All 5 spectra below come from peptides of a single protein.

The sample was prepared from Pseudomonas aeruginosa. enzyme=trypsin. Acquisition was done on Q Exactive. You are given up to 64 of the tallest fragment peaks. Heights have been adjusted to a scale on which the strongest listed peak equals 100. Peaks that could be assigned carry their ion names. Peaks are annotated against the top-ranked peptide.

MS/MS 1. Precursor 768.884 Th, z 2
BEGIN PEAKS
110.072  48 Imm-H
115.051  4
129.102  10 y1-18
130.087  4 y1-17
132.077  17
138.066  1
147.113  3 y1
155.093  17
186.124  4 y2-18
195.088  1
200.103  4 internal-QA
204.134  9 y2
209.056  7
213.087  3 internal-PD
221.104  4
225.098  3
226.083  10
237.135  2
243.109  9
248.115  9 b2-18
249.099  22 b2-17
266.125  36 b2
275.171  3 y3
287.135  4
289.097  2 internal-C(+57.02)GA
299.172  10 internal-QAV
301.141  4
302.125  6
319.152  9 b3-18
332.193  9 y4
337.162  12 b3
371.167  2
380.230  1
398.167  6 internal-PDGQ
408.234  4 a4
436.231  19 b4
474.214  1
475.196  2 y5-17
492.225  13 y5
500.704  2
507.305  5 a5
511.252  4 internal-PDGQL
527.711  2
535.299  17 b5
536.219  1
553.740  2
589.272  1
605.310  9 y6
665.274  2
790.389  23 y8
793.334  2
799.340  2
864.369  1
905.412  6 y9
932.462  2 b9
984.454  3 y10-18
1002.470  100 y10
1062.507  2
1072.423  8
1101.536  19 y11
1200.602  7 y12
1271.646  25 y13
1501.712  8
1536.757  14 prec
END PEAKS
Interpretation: HQAVVPDGQLC(+57.02)GAGK
Reliability: confident

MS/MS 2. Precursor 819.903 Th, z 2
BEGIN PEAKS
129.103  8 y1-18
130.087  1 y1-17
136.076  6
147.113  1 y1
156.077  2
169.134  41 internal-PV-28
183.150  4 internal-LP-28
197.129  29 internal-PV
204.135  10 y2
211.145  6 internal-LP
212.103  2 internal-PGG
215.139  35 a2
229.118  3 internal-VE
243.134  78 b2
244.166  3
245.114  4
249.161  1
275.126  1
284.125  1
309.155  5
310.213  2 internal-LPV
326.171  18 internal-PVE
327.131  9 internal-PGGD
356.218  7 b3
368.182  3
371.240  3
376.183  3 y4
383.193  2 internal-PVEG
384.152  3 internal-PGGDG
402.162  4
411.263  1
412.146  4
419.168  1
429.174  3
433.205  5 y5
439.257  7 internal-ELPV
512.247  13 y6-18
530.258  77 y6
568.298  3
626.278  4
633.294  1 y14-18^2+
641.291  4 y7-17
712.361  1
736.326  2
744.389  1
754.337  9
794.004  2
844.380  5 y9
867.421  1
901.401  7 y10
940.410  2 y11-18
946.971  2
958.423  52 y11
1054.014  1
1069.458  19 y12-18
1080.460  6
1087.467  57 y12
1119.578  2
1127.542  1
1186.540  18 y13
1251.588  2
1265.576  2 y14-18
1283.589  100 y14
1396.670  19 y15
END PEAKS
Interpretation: IELPVEGGGEQPGGDGK
Reliability: confident

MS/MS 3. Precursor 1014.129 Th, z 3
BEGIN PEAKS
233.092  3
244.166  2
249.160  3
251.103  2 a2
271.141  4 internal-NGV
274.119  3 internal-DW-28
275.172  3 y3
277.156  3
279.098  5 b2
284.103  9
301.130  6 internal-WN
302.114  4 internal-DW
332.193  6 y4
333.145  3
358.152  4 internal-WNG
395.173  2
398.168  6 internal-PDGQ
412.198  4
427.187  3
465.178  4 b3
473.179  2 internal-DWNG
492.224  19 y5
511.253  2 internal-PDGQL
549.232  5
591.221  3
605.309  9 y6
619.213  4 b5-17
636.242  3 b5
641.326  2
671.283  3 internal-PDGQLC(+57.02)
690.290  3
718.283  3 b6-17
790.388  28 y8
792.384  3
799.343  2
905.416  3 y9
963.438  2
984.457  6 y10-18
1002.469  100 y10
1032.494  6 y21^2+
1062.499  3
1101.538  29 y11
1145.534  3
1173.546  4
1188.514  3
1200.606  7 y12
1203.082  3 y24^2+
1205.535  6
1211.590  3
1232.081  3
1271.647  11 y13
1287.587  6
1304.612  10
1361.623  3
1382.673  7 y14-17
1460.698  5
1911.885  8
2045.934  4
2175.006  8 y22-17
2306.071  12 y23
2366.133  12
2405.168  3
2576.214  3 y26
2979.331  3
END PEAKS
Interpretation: YDWNGVNQGNANGNHQAVVPDGQLC(+57.02)GAGK
Reliability: confident

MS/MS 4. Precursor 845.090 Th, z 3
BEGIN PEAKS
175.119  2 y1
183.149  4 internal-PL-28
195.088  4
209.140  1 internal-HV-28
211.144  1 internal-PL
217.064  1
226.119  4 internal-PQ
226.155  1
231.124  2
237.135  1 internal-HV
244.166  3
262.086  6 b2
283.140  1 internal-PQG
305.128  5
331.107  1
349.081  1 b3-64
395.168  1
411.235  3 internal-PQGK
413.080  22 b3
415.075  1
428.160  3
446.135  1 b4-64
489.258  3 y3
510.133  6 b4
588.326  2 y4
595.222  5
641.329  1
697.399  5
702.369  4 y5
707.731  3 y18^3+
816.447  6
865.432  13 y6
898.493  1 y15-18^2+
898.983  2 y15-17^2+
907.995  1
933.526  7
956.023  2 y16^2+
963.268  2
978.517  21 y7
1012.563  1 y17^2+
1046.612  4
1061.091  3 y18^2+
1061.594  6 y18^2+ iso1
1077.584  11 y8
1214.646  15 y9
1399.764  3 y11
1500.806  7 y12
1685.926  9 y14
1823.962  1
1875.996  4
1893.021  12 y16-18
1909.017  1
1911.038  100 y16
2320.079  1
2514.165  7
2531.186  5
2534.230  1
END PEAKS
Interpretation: M(+15.99)NC(+47.98)PLPQGKTGKHVIYNVWQR
Reliability: probable

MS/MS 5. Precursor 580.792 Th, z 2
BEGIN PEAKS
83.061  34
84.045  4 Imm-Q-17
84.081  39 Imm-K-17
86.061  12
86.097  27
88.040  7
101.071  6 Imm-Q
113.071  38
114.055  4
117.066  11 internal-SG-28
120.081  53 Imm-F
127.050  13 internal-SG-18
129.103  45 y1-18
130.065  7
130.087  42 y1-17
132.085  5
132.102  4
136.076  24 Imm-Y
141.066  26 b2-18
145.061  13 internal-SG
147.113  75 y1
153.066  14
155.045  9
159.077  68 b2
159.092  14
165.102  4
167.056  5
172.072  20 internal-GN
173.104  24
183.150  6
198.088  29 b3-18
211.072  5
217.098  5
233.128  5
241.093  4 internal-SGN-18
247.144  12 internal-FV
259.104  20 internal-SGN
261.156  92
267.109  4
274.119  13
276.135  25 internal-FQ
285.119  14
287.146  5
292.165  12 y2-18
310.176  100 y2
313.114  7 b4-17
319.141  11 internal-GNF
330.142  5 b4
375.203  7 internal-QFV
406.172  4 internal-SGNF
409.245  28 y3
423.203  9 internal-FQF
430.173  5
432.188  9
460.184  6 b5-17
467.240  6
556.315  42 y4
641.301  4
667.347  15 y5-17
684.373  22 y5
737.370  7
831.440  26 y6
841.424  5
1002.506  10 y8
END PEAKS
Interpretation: ASGNFQFVYK
Reliability: confident

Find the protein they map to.
Chitin-binding protein CbpD (cbpD, Q9I589).

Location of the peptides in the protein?
YDWNGVNQGNANGNHQAVVPDGQLCGAGK (65-93), HQAVVPDGQLCGAGK (79-93), ASGNFQFVYK (115-124), MNCPLPQGKTGKHVIYNVWQR (174-194), IELPVEGGGEQPGGDGK (314-330).

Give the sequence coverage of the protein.
The coverage comes to 77 of 389 residues, or 20%.